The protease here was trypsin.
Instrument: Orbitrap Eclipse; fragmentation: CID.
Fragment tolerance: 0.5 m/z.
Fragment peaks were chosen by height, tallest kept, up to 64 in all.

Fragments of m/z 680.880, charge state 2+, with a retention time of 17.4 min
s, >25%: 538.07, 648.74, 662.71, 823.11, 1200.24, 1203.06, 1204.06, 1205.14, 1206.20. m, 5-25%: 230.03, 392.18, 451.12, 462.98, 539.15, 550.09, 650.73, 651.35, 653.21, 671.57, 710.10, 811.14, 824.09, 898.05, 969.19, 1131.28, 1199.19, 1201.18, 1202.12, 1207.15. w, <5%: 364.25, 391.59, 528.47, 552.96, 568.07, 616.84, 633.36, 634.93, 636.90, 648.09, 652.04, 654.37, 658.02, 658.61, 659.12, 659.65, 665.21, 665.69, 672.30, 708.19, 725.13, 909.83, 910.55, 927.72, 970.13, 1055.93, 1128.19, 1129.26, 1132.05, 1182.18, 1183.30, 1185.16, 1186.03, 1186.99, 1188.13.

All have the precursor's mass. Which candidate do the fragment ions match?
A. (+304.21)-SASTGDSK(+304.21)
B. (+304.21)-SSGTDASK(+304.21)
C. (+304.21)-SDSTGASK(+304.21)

Choice A ((+304.21)-SASTGDSK(+304.21)).

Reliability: 0.99
Peak identities: {"y1": 451.12, "y2": 538.07, "y3": 653.21, "y4": 710.10, "y5": 811.14, "y7": 969.19, "b2": 462.98, "b3": 550.09, "b5": 708.19, "b6": 823.11, "p-H2O++": 671.57, "y2 isotope": 539.15, "y3 isotope": 654.37, "b6 isotope": 824.09, "y7 isotope": 970.13}